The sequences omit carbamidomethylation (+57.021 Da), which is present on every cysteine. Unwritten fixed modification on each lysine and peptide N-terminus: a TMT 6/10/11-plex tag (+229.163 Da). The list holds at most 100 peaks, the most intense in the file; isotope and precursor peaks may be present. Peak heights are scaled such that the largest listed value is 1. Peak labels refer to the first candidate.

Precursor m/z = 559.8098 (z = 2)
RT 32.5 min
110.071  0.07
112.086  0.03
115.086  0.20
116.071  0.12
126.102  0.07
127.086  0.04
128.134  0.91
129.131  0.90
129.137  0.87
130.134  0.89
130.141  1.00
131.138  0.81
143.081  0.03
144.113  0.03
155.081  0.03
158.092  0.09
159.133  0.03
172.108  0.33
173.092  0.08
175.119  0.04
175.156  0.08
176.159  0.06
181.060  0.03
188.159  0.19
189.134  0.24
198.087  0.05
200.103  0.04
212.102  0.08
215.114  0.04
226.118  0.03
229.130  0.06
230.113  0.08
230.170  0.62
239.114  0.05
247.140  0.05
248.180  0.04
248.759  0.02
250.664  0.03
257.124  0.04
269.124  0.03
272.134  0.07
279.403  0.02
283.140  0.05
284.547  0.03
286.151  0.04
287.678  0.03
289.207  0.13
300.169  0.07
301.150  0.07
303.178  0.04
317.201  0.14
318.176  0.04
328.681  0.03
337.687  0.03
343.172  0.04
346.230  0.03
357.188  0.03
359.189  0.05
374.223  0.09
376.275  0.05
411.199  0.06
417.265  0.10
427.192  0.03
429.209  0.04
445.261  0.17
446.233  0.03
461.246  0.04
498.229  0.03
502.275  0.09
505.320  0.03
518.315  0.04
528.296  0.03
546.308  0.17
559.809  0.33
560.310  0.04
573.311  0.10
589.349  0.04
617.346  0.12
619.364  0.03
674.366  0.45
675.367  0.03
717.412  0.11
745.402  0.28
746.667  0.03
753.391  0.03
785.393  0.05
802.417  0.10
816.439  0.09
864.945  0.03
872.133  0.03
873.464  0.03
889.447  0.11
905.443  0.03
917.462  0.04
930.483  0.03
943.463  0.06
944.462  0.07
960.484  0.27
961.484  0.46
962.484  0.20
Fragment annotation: 189.13 y1, 303.18 y3, 502.28 y6, 573.31 y7, 802.42 y10, 317.20 b1, 374.22 b2, 445.26 b3, 546.31 b4, 617.35 b5, 674.37 b6, 745.40 b7, 816.44 b8, 873.46 b9, 930.48 b10, 172.11 y1-NH3, 229.13 y2-NH3, 286.15 y3-NH3, 357.19 y4-NH3, 328.68 y8-H2O++, 785.39 y10-NH3, 528.30 b4-H2O, 289.21 a1, 346.23 a2, 417.27 a3, 518.32 a4, 589.35 a5, 717.41 a7, 559.81 precursor++, 200.10 int. AGA, 212.10 int. GAT-H2O, 230.11 int. GAT, 257.12 int. GAAG, 301.15 int. GATA, 230.17 whole tag, 128.13 reporter ion, 129.13 reporter ion, 129.14 reporter ion, 130.13 reporter ion, 130.14 reporter ion, 131.14 reporter ion, 560.31 precursor++ M+1, 675.37 b6 M+1
Rank 1: SGATAGAAGGR[+14.0157] - fairly high
PTMs: methylation on R11
Theoretical neutral mass: 1117.6043 Da
Precursor mass error: +0.7 ppm
Intensity explained: 73%
Protein match: T-complex protein 1 subunit delta (CCT4, P50991)
Location: 9-19
Precursor neutral mass: 1117.605 Da
Order not fixed by the main ion series: none

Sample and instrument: Sample: Homo sapiens. Cleaved with trypsin. Measurements were performed with Q Exactive as the instrument.